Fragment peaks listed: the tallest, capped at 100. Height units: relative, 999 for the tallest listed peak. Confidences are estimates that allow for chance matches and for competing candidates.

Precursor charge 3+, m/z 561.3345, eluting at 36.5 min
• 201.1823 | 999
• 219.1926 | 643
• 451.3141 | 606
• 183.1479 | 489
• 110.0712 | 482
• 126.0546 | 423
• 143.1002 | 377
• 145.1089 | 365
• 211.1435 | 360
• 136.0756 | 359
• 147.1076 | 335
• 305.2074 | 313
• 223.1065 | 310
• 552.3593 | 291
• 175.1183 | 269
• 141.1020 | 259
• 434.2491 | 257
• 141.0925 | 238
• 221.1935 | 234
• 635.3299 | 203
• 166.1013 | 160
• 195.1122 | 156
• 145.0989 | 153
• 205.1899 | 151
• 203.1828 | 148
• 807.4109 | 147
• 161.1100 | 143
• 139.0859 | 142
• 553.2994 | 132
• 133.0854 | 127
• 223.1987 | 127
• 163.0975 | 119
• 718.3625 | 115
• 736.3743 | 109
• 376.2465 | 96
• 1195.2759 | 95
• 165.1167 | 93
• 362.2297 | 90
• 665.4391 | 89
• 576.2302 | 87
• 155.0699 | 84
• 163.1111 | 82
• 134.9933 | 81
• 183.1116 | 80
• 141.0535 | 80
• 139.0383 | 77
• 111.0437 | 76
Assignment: (itraq8)-ESNTAPLLTK(itraq8) (prob. 99%)
Theoretical neutral mass: 1680.9872 Da
Error: -3.3 ppm
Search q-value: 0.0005
Observed mass: 1680.982 Da
Ions assigned: 451.3141 (y1) | 305.2074 (intact tag) | 552.3593 (y2) | 434.2491 (b1) | 635.3299 (b3) | 807.4109 (b5) | 718.3625 (b4-H2O) | 736.3743 (b4) | 665.4391 (y3)

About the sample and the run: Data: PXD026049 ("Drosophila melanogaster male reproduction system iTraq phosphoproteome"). The sample is from Drosophila melanogaster. Recorded for this sample: material: male reproductive system (testis, accessory gland, ejaculatory duct, ejaculatory bulb); extract: TiO2 phosphopeptide enrichment; mixed conditions: Wolbachia wMel-infected and uninfected males, 3 replicates each. Digestion protease: trypsin. Data were collected with HCD fragmentation on Q Exactive HF.